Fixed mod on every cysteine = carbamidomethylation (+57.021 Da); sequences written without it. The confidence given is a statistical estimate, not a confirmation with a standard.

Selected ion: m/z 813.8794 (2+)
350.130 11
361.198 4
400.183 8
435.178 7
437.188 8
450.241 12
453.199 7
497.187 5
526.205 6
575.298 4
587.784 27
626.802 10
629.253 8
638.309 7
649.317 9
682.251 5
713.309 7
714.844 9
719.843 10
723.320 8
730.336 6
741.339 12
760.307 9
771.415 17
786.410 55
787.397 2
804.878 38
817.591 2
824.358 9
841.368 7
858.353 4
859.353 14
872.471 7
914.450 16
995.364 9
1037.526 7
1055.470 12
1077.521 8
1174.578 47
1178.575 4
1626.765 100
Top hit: TSYTPYQPEISQGR
Assignment confidence: 0.90
Chemical formula: C71H107N19O25; Calculated monoisotopic mass: 1625.7686 Da; Mass error: -14.9 ppm; Explained intensity: 62%; Backbone bonds with an ion: 6 of 13; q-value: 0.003; Protein's organism: Periconia digitata; Measured neutral mass: 1625.744 Da
Ion assignments: 1626.765 precursor | 786.410 y7 | 1174.578 y10 | 804.878 precursor-H2O^2 | 587.784 y10^2 | 914.450 y8 | 719.843 y12^2 | 824.358 b7-NH3 | 1077.521 y9 | 713.309 b6 | 841.368 b7 | 453.199 b4 | 638.309 y11^2 | 435.178 b4-H2O

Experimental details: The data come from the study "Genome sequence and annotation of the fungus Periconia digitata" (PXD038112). The sample comes from Periconia digitata. Sample details: strain: Y3 (CNCM I-4278); material: mycelium. Peptides were produced with trypsin as the protease. Spectrometer: timsTOF Pro.